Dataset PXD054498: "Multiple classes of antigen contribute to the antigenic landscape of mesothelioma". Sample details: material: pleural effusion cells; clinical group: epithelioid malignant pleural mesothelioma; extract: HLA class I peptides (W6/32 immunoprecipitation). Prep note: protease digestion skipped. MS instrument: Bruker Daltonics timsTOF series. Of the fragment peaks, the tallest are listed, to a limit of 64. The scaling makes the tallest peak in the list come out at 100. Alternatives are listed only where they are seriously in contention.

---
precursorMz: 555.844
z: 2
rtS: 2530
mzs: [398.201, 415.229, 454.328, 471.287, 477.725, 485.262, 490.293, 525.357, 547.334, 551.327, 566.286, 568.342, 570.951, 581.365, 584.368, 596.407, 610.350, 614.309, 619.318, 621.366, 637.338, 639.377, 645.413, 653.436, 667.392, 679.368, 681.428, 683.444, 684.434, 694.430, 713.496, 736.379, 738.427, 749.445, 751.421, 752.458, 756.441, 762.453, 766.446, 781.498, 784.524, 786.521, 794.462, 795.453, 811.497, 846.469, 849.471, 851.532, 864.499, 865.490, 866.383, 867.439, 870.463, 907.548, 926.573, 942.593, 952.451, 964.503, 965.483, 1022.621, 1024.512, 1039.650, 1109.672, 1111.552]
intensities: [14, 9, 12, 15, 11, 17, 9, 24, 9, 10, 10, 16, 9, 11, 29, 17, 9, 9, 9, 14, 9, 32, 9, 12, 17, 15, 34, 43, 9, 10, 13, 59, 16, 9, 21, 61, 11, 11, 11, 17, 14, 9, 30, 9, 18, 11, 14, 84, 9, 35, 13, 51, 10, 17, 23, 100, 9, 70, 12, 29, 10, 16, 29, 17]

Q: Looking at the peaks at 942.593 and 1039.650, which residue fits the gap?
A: The spacing of 97.057 matches proline (P), whose residue mass is 97.053.

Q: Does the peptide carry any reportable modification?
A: Nope.

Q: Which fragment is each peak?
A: 398.201 b5, 490.293 b10^2, 547.334 precursor-17^2, 568.342 internal PSAAKL, 621.366 b7-18, 639.377 b7, 713.496 y6, 752.458 b8, 784.524 y7, 851.532 b9, 942.593 y9, 1022.621 y10-17, 1039.650 y10

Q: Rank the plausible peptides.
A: APSAAKLLVQL (almost certain, 99%)

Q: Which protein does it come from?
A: Probable E3 ubiquitin-protein ligase HERC1 (HERC1, Q15751), residues 3277 to 3287.